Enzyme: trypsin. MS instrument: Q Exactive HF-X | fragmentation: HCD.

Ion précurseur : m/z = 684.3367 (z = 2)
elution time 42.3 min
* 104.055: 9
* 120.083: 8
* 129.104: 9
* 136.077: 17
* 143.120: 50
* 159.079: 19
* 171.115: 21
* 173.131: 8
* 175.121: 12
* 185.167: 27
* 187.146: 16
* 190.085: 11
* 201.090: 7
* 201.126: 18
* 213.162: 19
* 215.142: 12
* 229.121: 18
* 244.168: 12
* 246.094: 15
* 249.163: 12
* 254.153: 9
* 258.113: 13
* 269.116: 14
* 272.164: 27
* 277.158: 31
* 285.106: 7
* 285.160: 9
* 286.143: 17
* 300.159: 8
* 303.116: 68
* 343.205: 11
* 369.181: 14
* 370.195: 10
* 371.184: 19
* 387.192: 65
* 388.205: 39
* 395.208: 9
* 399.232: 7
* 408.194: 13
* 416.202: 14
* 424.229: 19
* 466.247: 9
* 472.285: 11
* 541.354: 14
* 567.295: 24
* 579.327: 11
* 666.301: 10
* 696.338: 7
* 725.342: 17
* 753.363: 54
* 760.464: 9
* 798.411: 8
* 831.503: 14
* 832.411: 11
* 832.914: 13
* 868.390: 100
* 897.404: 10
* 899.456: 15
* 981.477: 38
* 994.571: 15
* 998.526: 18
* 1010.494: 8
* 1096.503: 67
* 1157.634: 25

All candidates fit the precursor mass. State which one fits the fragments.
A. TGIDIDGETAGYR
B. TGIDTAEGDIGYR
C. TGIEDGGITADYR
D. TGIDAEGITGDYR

Answer: A, TGIDIDGETAGYR. Matched b and y ions by option: 12 for A, 7 for B, 4 for C and 6 for D.

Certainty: 99%
Ion assignments: {"imm(Y)": 136.077, "b2": 159.079, "y1": 175.121, "a3": 244.168, "b3-H2O": 254.153, "b3": 272.164, "internal-GID": 286.143, "b4-H2O": 369.181, "b4": 387.192, "y3": 395.208, "internal-GIDI": 399.232, "y4": 466.247, "y5": 567.295, "y6": 696.338, "y7": 753.363, "y8": 868.390, "y9": 981.477, "y10": 1096.503}
Apparently also in the isolation window: AEGIVTSASSFTAK, charge 2, m/z 684.87; its peaks: b2 201.090, b3 258.113, y8 798.411, y9 899.456, y10 998.526